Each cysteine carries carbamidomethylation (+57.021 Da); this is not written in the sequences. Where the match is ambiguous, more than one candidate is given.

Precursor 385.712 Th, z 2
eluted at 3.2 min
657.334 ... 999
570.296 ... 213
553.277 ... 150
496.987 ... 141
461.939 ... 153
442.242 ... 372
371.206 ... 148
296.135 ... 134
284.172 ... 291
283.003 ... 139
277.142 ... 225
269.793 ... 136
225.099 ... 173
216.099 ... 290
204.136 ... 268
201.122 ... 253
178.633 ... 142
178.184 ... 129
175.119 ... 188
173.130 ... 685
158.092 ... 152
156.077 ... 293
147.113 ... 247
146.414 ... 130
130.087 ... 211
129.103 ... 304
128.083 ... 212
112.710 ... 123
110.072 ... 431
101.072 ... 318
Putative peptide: LSQASHK [almost certain]
Mods: none; Theoretical neutral mass: 769.4083 Da; Share of listed intensity explained: 71%; Bond coverage: 6 of 6; Measured neutral mass: 769.409 Da; Residues whose order the peaks leave open: none
Labelled peaks: 657.334 y(6) | 173.130 a(2) | 110.072 imm. H | 442.242 y(4) | 101.072 imm. Q | 129.103 y(1)-H2O | 284.172 y(2) | 216.099 internal SQ | 201.122 b(2) | 147.113 y(1) | 277.142 y(5)-NH3^2 | 570.296 y(5) | 130.087 y(1)-NH3 | 225.099 internal SH | 553.277 y(5)-NH3 | 371.206 y(3) | 296.135 internal ASH

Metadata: Proteins were subjected to digestion with trypsin. Spectra were acquired by HCD fragmentation; the instrument was Q Exactive HF.